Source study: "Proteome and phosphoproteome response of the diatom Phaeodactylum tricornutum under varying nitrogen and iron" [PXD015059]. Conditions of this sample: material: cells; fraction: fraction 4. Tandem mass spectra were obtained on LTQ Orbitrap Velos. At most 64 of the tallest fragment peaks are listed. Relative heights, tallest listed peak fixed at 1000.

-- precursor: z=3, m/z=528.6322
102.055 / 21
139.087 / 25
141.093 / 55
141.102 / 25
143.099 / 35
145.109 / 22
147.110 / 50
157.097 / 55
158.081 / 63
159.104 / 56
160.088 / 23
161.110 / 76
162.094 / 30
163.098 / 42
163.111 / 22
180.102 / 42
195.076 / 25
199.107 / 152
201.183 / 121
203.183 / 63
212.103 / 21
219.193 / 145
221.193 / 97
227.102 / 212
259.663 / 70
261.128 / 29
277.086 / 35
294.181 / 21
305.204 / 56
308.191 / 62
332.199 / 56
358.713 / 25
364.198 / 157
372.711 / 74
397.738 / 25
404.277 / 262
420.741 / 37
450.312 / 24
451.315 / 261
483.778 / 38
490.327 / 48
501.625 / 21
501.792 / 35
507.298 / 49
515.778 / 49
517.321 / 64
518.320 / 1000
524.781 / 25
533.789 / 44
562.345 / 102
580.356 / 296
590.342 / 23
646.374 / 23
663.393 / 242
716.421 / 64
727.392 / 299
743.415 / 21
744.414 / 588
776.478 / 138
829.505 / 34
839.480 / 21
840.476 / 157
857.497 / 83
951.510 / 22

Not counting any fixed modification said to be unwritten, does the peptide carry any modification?
Yes, it is modified: an iTRAQ 8-plex tag on the N-terminus, oxidation on M6 and an iTRAQ 8-plex tag on K8.

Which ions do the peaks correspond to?
102.06 (Imm-E), 199.11 (int PE-CO), 212.10 (int NP), 227.10 (int PE), 261.13 (int IM[+15.9949]), 277.09 (int M[+15.9949]E), 332.20 (y3-CH4SO++), 364.20 (y3++), 404.28 (b1), 420.74 (y4++), 451.32 (y1), 490.33 (a2), 501.79 (y6-CH4SO++), 507.30 (p-CH4SO+++), 518.32 (b2), 524.78 (y6-H2O++), 533.79 (y6++), 562.35 (y2-H2O), 580.36 (y2), 663.39 (y3-CH4SO), 716.42 (a4), 727.39 (y3), 744.41 (b4), 776.48 (y4-CH4SO), 829.51 (a5), 839.48 (b5-H2O), 840.48 (y4), 857.50 (b5), 951.51 (y5-H2O)

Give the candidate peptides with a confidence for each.
  [+304.2054]-VNPEIM[+15.9949]EK[+304.2054] 99%

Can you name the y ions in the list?
y1, y2, y3, y4 and y6.

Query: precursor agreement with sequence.
The theoretical m/z is 528.6356, which gives an error of -6.5 ppm.